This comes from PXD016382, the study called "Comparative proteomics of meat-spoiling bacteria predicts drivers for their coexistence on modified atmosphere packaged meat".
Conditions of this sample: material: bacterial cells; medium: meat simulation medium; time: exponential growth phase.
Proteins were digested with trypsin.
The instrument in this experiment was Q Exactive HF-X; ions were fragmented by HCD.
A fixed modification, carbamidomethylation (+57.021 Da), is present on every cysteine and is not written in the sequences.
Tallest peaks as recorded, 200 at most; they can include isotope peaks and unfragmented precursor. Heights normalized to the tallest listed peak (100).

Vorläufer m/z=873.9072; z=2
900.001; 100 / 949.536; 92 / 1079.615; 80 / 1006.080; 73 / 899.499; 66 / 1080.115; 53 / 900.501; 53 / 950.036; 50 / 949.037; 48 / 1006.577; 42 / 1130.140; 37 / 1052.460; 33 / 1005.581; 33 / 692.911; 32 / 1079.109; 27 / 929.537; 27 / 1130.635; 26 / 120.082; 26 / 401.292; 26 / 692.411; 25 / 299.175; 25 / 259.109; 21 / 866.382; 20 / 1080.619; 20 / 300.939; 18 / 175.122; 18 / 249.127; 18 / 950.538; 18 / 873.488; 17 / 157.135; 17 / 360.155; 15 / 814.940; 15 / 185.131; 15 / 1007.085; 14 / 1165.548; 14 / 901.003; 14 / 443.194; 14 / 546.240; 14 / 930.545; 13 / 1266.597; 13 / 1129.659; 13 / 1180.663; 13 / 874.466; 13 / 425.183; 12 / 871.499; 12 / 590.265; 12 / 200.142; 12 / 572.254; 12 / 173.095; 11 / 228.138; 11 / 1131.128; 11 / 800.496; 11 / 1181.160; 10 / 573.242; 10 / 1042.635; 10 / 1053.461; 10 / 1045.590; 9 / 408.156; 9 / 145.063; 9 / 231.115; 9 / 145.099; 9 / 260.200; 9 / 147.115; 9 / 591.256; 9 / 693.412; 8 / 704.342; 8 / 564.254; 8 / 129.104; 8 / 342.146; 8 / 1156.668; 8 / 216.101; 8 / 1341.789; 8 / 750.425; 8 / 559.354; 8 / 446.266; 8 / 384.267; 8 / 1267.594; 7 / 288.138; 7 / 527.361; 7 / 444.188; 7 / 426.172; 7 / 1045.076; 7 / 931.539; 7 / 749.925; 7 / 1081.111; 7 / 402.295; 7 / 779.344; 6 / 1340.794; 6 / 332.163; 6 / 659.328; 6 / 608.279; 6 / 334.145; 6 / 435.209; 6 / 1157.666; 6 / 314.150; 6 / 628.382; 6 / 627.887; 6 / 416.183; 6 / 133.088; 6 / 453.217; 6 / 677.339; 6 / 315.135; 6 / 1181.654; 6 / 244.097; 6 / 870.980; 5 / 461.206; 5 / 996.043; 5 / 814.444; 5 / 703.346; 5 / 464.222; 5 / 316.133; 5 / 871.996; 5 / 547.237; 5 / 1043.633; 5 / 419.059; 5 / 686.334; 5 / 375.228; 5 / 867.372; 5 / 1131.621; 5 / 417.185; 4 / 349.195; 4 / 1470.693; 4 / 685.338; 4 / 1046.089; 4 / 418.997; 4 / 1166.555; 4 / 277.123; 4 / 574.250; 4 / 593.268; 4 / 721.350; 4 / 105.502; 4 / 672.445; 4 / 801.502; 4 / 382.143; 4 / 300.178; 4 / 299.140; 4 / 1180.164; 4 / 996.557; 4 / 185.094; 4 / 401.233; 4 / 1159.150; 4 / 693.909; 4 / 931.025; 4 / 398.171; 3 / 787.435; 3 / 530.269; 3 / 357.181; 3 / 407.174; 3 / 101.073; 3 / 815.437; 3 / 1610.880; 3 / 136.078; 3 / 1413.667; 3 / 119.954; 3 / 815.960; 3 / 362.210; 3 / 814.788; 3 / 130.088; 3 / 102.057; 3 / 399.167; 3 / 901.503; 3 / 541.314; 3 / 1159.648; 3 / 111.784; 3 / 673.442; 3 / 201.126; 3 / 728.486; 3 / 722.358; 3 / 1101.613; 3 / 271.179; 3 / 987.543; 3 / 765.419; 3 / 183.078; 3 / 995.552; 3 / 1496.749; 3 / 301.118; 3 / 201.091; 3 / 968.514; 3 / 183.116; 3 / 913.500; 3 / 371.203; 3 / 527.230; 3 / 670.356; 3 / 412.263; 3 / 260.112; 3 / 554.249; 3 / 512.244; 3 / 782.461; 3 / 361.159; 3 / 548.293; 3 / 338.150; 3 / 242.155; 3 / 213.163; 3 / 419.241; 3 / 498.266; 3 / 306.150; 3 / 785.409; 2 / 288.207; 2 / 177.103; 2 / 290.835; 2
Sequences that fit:
1) EFGFTLWSWEDAMK - 0.99
Chemical formula: C83H111N17O23S; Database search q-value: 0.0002; From protein: NADH:ubiquinone reductase (non-electrogenic) (RAK27_12665, A0AAW9KBH1); Position in protein: 123-136; Taxon: Carnobacterium maltaromaticum; Observed mass: 1745.800 Da; Order taken from the database: E1-F2, A12-M13
Fragment assignments:
- a1, 102.057
- imm F, 120.082
- y1-18, 129.104
- y1-17, 130.088
- y1, 147.115
- a2, 249.127
- b2-18, 259.109
- b2-18 M+1, 260.112
- b2, 277.123
- a3, 306.150
- b3-18, 316.133
- b3, 334.145
- y3, 349.195
- y7-17^2+, 425.183
- y4, 464.222
- b5-18, 564.254
- y5, 593.268
- b6-18, 677.339
- y6, 779.344
- y7, 866.382
- y8, 1052.460
- y8 M+1, 1053.461
- y9, 1165.548
- y9 M+1, 1166.555
- y10, 1266.597
- y10 M+1, 1267.594
- y11, 1413.667
- y12, 1470.693